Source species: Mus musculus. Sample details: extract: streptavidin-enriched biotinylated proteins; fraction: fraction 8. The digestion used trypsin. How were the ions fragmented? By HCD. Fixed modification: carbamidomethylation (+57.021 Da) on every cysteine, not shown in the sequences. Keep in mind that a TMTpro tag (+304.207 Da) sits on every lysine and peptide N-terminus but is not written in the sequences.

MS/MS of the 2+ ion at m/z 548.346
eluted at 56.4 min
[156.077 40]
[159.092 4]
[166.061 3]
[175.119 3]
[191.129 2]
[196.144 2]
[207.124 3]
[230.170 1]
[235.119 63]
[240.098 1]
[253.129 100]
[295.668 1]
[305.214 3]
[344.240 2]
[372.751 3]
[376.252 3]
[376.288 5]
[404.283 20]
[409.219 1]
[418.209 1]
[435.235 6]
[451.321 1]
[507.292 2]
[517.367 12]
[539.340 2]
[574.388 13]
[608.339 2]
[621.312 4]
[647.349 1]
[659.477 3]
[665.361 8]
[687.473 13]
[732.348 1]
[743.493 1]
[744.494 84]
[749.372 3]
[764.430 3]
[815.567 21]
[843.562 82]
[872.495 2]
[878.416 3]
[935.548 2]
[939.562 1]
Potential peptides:
- VIGLGVPH, 99%
Formula: C45[13C]7H87N11[15N]2O12
Matched intensity: 87%
Bonds covered: 7 of 7
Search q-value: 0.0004
Source protein: Mitochondrial outer membrane protein SLC25A46 (Slc25a46, Q9CQS4)
Residues: 247-254
Cleavage: one end was not made by the enzyme
Marked peaks:
156.077	y1
253.129	y2
409.219	y4
404.283	b1
517.367	b2
574.388	b3
687.473	b4
744.494	b5
843.562	b6
235.119	y2-H2O
376.288	a1
659.477	a4
815.567	a6
539.340	parent-H2O++
305.214	whole tag